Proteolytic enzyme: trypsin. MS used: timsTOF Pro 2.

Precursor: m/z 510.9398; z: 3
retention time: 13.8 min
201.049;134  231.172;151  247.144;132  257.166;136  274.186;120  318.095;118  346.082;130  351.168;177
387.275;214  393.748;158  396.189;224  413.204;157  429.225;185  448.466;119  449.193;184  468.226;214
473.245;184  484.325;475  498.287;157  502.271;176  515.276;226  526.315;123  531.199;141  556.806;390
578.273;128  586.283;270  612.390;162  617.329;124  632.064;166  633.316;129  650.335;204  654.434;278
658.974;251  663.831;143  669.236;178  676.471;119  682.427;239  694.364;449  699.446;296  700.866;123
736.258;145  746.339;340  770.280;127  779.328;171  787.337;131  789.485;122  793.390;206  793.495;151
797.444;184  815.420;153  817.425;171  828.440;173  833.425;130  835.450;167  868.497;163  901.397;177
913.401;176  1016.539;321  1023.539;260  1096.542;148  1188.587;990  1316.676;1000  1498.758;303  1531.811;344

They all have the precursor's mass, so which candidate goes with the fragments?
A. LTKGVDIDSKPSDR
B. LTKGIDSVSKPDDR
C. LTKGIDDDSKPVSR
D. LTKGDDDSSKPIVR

D, which is LTKGDDDSSKPIVR. Ion types: b and y; matched: 2 for A, 2 for B, 2 for C and 9 for D.

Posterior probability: 99%
Ion assignments: 274.186 (y2 +VR); 387.275 (y3 +I); 484.325 (y4 +P); 699.446 (y6 +SK); 393.748 (y7^2 +S); 1016.539 (y9 +DD); 1188.587 (y11 +GD); 1316.676 (y12 +K); 473.245 (y13^3 +T); 515.276 (b5); 682.427 (y6-NH3); 586.283 (y11-NH3^2); 650.335 (y12-NH3^2); 700.866 (y13-NH3^2); 901.397 (b9-H2O); 318.095 (int. DDS)